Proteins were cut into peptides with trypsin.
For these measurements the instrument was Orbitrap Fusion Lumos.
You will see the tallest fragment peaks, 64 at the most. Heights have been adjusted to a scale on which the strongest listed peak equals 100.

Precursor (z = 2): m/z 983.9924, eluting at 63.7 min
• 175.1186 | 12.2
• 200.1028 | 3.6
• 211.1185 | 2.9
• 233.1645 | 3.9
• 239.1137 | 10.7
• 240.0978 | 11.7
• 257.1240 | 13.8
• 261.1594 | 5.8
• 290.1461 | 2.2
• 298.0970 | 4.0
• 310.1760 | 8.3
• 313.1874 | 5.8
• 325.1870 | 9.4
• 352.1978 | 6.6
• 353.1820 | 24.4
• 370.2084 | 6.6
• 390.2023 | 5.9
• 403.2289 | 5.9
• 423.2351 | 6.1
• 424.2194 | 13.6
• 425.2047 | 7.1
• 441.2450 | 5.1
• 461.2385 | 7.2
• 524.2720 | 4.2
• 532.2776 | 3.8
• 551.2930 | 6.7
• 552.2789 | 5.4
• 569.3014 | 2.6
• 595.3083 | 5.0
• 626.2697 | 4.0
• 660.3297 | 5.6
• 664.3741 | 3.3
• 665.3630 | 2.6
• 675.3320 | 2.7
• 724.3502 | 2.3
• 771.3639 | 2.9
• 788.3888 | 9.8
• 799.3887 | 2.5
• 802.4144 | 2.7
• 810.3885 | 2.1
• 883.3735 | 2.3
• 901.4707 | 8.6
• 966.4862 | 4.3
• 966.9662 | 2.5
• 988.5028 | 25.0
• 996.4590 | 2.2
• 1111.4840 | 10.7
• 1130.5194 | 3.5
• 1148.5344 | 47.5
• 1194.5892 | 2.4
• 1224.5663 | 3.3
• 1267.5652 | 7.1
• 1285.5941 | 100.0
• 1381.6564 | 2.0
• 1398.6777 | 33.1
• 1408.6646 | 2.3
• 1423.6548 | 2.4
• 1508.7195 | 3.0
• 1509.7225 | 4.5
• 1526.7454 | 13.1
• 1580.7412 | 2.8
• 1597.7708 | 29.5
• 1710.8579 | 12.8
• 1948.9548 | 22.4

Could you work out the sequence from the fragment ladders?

The 2+ precursor ion, m/z 983.9924, has neutral mass 1965.970 Da.

The y ions, taken from the C-terminus, build up from water plus a proton (19.018):
y1 175.1186: +156.1008 = R
y2 290.1461: +115.0275 = D
y3 403.2289: +113.0828 = L/I
y5 660.3297: +257.1008 = a gap that could be A + W, or C(+57.02) + P, or E + Q
y6 788.3888: +128.0591 = Q
y7 901.4707: +113.0819 = L/I
y8 988.5028: +87.0321 = S
y9 1148.5344: +160.0316 = C(+57.02)
y10 1285.5941: +137.0597 = H
y11 1398.6777: +113.0836 = L/I
y12 1526.7454: +128.0677 = Q
y13 1597.7708: +71.0254 = A
y14 1710.8579: +113.0871 = L/I
MH+ exceeds the last y ion by 256.12, corresponding to a mass that would fit Q + Q

b series, N-terminal end first, starting from the mass of a proton (1.007):
b2 257.1240: +256.1167 = a mass that would fit Q + Q
b3 370.2084: +113.0844 = L/I
b4 441.2450: +71.0366 = A
b5 569.3014: +128.0564 = Q

Result: [gap 256.1167]LAQLHC[+57.0215]SLQ[gap 257.1008]LDR, incomplete where a mass is shown. Leu and Ile weigh the same, so both are written L.

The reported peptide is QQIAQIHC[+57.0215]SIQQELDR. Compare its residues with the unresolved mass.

256.1167 Da is QQ, whose residues add up to 256.117.
257.1008 Da is QE, whose residues add up to 257.101.
Its calculated mass is 1965.969 Da, and the precursor gives 1965.970.

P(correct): 99%
Peaks accounted for: 175.12 is y1; 290.15 is y2; 403.23 is y3; 660.33 is y5; 788.39 is y6; 901.47 is y7; 988.50 is y8; 1148.53 is y9; 1285.59 is y10; 1398.68 is y11; 1526.75 is y12; 1597.77 is y13; 799.39 is y13(2+); 1710.86 is y14; 257.12 is b2; 370.21 is b3; 441.25 is b4; 569.30 is b5; 771.36 is y6-NH3; 1130.52 is y9-H2O; 1381.66 is y11-NH3; 1508.72 is y12-H2O; 1580.74 is y13-NH3; 239.11 is b2-H2O; 240.10 is b2-NH3; 352.20 is b3-H2O; 353.18 is b3-NH3; 423.24 is b4-H2O; 424.22 is b4-NH3; 551.29 is b5-H2O; 552.28 is b5-NH3; 664.37 is b6-H2O; 665.36 is b6-NH3; 802.41 is b7-NH3; 200.10 is AQ internal; 298.10 is HC[+57.0215] internal; 313.19 is QIA internal; 1509.72 is y12-H2O+i